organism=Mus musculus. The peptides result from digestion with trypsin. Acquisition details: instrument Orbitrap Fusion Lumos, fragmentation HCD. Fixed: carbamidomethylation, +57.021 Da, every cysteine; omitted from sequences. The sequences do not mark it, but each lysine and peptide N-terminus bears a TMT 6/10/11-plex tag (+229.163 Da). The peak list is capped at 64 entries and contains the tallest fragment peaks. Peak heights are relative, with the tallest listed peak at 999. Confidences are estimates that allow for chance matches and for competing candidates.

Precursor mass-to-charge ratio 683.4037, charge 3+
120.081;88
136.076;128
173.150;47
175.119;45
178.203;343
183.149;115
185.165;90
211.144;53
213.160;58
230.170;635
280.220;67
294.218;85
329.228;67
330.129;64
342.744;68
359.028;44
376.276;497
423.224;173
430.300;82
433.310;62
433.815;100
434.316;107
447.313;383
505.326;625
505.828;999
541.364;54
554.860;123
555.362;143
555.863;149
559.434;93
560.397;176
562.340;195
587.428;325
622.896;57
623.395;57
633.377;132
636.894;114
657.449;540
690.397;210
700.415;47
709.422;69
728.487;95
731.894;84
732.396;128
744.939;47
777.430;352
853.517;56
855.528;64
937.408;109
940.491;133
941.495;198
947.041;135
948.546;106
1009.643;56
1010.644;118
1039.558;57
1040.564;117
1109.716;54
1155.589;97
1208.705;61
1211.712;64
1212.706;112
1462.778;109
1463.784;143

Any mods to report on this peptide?
No.

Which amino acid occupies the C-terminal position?
K = lysine.

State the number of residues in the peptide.
The peptide has 13 residues.

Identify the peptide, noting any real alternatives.
KPPIDVYSGAGEK
Confidence: 99%

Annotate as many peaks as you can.
y1 +K	376.276
y3 +GE	562.340
y4 +A	633.377
y5 +G	690.397
y6 +S	777.430
y7 +Y	940.491
y8 +V	1039.558
b1 +K	587.428
b1^2+	294.218
b2^2+ +P	342.744
b5 +PID	1009.643
b6^2+ +V	554.860
a1	559.434
internal PPID	423.224
Imm-Y	136.076
intact tag	230.170
b6^2+ M+1	555.362
b6^2+ M+2	555.863

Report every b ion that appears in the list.
b1, b2, b5 and b6.